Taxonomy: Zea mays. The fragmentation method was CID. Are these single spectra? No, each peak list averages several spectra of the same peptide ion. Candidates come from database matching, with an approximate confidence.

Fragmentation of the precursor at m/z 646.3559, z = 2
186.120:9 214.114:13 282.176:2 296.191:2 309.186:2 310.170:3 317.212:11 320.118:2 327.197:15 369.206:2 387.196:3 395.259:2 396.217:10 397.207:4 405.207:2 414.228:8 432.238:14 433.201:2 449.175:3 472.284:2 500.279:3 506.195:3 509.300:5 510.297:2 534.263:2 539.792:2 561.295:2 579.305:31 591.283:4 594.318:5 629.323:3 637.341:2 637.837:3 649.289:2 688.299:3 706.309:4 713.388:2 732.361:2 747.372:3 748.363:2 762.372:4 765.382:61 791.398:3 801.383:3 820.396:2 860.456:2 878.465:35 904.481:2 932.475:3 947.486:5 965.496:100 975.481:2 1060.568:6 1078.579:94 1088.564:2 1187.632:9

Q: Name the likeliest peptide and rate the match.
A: NVLSLWFDGLK
Reliability: 0.99

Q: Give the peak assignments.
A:
186.120,a2
214.114,b2
309.186,b3-H2O
310.170,b3-NH3
317.212,y3
320.118,internal-FDG
327.197,b3
387.196,internal-SLW
396.217,b4-H2O
397.207,b4-NH3
414.228,b4
432.238,y4
433.201,internal-FDGL
449.175,internal-WFD
500.279,internal-LSLW
506.195,internal-WFDG
509.300,b5-H2O
510.297,b5-H2O M+1
534.263,internal-SLWF
539.792,y9++
561.295,y5-H2O
579.305,y5
637.341,precursor-H2O++
637.837,precursor-NH3++
713.388,b6
747.372,y6-H2O
748.363,y6-NH3
765.382,y6
860.456,b7
878.465,y7
947.486,y8-H2O
965.496,y8
975.481,b8
1060.568,y9-H2O
1078.579,y9

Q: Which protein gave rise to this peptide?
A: Fructokinase-2 (FRK2, Q6XZ78), residues 227 to 237.

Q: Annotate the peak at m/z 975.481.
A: The signal at m/z 975.481 corresponds to b8, namely the first 8 residues (NVLSLWFD), charge 1+.

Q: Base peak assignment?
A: The signal at m/z 965.496 is annotated y8: the last 8 residues (SLWFDGLK), charge 1+.